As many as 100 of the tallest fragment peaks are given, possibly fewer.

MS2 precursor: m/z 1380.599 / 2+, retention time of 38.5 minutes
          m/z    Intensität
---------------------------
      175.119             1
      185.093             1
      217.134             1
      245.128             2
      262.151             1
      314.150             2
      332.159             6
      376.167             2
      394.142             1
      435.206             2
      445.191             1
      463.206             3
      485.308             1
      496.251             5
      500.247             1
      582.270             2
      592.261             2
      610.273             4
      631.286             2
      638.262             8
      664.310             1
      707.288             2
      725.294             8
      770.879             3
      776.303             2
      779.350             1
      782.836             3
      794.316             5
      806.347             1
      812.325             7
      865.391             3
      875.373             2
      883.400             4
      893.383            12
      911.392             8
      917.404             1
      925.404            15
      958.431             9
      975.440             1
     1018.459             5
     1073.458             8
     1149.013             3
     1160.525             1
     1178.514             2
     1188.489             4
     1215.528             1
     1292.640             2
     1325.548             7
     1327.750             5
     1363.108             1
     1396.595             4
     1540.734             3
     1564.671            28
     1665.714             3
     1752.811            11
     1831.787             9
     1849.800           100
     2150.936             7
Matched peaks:
ion	m/z
y1	175.119
y2	262.151
y4	496.251
y8	958.431
y9	1073.458
y10	1188.489
y11	1325.548
y12	1396.595
y14	1564.671
y14++	782.836
y15	1665.714
y17	1849.800
y17++	925.404
y19++	1018.459
b2	185.093
b3	332.159
b4	463.206
b5	610.273
b6	725.294
b7	812.325
b8	911.392
b20	2150.936
y2-NH3	245.128
y17-H2O	1831.787
b3-H2O	314.150
b4-H2O	445.191
b5-H2O	592.261
b6-H2O	707.288
b7-H2O	794.316
b8-H2O	893.383
b11-H2O	1178.514
a4	435.206
a5	582.270
a8	883.400
int(PFM)	376.167
int(MFD)	394.142
int(PFMFD)	638.262
Leading candidate: SPFMFDSVPSTPAAHDDFSNNSFSR
P(correct): 0.99
Alternatives: -
Modifications: none | Share of listed intensity explained: 86% | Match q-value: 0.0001 | Measured neutral mass: 2759.183 Da | Residues whose order the peaks leave open: S1-P2, P9-S10, P12-A13, F18-N20, S22-F23

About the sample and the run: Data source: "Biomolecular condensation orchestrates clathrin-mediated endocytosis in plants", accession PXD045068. Source species: Arabidopsis thaliana. Cleavage enzyme: trypsin. Analysis was carried out on Q Exactive.